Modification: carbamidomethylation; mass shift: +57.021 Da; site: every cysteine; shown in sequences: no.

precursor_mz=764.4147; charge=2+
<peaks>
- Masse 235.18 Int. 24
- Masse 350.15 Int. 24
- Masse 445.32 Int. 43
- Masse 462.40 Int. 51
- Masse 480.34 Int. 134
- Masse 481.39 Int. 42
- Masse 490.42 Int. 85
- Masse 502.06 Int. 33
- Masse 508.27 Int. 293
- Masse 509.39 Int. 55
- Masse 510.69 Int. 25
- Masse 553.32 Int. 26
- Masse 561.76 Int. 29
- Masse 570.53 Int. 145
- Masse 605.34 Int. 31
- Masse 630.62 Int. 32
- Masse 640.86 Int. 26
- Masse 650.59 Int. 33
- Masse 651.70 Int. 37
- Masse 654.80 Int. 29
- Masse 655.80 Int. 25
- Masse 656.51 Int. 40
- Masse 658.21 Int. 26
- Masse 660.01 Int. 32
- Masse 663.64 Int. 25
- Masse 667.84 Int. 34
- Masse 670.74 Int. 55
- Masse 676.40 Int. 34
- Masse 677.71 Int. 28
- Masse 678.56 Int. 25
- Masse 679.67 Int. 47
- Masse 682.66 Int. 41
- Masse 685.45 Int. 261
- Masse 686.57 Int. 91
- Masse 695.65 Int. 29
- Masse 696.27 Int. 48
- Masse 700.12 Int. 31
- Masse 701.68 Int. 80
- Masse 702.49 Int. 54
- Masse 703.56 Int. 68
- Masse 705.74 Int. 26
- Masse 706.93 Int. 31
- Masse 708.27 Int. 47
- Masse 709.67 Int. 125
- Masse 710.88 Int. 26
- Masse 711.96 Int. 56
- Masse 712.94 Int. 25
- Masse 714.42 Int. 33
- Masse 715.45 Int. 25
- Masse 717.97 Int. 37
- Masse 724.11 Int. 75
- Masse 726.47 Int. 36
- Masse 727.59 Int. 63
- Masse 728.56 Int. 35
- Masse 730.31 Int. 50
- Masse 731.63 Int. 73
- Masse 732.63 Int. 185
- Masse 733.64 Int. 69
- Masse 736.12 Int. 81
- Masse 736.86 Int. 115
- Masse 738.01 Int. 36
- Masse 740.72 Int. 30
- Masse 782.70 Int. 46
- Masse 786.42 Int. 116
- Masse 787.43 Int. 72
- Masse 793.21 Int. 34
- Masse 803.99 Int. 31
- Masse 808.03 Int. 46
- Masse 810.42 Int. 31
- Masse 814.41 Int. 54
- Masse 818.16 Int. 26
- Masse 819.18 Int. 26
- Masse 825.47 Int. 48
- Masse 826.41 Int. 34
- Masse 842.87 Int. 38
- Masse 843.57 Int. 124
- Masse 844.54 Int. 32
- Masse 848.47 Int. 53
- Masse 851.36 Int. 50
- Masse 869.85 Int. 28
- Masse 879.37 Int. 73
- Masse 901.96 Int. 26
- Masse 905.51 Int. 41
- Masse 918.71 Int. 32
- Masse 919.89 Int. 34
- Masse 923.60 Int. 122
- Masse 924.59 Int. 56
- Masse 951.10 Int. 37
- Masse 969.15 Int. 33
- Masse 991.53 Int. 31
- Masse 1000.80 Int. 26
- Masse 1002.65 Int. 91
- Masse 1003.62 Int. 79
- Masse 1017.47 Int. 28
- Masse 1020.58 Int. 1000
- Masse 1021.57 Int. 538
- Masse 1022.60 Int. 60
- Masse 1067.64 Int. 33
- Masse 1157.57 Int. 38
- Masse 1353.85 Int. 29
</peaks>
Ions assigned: 685.45 y5, 786.42 y6, 923.60 y7, 1020.58 y8, 1157.57 y9, 508.27 b5, 605.34 b6, 843.57 b8, 1353.85 b12, 905.51 y7-H2O, 1002.65 y8-H2O, 490.42 b5-H2O, 825.47 b8-H2O, 480.34 a5, 570.53 y9-H2O 2+ or y4-H2O, 509.39 b5 isotope, 686.57 y5 isotope, 787.43 y6 isotope, 844.54 b8 isotope, 924.59 y7 isotope, 1021.57 y8 isotope
Putative peptide: LGSLHPHTPYHIR
Certainty: 99%
Not ruled out: none
Mods: none | Formula: C70H106N22O17 | Precursor mass error: +2.8 ppm | Bonds covered: 6 of 12 | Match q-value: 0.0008 | Species: Homo sapiens

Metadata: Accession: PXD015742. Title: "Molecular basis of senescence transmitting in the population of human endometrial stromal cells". Species sampled: Homo sapiens. Conditions of this sample: strain: endometrial stromal cells from menstrual blood; material: conditioned medium (secretome); treatment: untreated (young control); medium: serum-free DMEM/F12, 16 h conditioning. The protease used was trypsin. Run on LTQ Orbitrap Velos. Expect fragment mass errors of up to 0.5 m/z.